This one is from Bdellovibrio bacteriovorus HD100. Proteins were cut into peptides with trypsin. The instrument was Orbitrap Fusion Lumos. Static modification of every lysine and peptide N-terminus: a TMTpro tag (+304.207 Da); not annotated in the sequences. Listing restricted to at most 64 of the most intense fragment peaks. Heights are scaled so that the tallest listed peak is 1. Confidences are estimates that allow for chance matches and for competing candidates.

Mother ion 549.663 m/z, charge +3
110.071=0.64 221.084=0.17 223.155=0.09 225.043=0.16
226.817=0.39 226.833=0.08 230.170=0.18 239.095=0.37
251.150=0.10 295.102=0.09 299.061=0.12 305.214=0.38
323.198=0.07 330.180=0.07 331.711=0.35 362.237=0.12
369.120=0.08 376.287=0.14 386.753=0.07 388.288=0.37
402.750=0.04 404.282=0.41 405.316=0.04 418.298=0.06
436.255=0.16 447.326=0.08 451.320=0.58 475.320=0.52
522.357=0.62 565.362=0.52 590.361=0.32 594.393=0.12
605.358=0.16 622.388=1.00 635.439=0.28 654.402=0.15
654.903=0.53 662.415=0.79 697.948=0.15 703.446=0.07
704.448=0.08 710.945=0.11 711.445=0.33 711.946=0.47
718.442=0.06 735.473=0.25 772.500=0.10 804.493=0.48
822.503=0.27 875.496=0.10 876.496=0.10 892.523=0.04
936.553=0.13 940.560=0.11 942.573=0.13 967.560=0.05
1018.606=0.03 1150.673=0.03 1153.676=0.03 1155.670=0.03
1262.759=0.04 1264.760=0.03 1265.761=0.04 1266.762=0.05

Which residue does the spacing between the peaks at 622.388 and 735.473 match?
Spacing 113.085 -> leucine or isoleucine (L/I), residue mass 113.084.

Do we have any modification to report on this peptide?
No.

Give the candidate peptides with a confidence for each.
GLFISYPNK
Certainty: 0.99

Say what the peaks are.
305.214,intact tag
323.198,y3-NH3^2
331.711,y3^2
362.237,b1
447.326,a2
451.320,y1
475.320,b2
565.362,y2
594.393,a3
622.388,b3
662.415,y3
735.473,b4
804.493,b5-H2O
822.503,b5
967.560,b6-H2O
Further peaks fit a co-eluting peptide: VWIGDKLHLAK, 4+, precursor 548.85. Ions: y2 522.357, b2 590.361, y3 635.439, b3 703.446, y4 772.500, b5 875.496